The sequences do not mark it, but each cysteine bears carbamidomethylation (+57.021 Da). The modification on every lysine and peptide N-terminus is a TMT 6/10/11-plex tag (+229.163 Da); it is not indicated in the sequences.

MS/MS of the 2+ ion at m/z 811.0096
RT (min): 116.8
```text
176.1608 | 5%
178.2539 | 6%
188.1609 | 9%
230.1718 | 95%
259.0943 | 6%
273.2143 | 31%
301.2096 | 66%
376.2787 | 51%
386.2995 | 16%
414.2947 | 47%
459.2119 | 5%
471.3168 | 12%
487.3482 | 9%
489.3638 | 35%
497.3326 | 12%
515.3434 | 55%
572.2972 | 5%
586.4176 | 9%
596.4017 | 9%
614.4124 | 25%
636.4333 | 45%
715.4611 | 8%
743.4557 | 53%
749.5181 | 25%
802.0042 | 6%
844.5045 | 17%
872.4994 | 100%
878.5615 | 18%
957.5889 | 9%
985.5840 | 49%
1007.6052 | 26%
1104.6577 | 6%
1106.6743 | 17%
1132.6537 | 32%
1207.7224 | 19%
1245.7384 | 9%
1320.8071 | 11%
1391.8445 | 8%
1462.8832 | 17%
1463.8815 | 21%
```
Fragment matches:
| m/z | ion |
|---|---|
| 230.1718 | intact tag |
| 259.0943 | internal-EE |
| 273.2143 | a1 |
| 301.2096 | b1 |
| 376.2787 | y1 |
| 386.2995 | a2 |
| 414.2947 | b2 |
| 459.2119 | internal-TVEE |
| 487.3482 | a3 |
| 489.3638 | y2 |
| 497.3326 | b3-18 |
| 515.3434 | b3 |
| 586.4176 | a4 |
| 596.4017 | b4-18 |
| 614.4124 | b4 |
| 636.4333 | y3 |
| 715.4611 | a5 |
| 743.4557 | b5 |
| 749.5181 | y4 |
| 802.0042 | p-18(2+) |
| 844.5045 | a6 |
| 872.4994 | b6 |
| 878.5615 | y5 |
| 957.5889 | a7 |
| 985.5840 | b7 |
| 1007.6052 | y6 |
| 1104.6577 | a8 |
| 1106.6743 | y7 |
| 1132.6537 | b8 |
| 1207.7224 | y8 |
| 1245.7384 | b9 |
| 1320.8071 | y9 |
Peptide: ALTVEEIFLK
ID confidence: near certain, 99%
Modified residues: only the fixed ones; Calculated mass: 1619.9904 Da; Intensity explained: 92%; Bonds covered: 9 of 9; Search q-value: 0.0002; From protein: Transposase (Dhaf_4711, B8FXV5); Protein positions: 201-210; Neutral mass: 1620.005 Da; Stretches of unproven order: none

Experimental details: Taxonomy: Desulfitobacterium hafniense DCB-2. Sample details: strain: DCB-2; material: cells; extract: OFF-Gel peptide fraction; fraction: 02. Protein cleavage by trypsin. Run on Orbitrap Fusion Lumos, fragmented with HCD.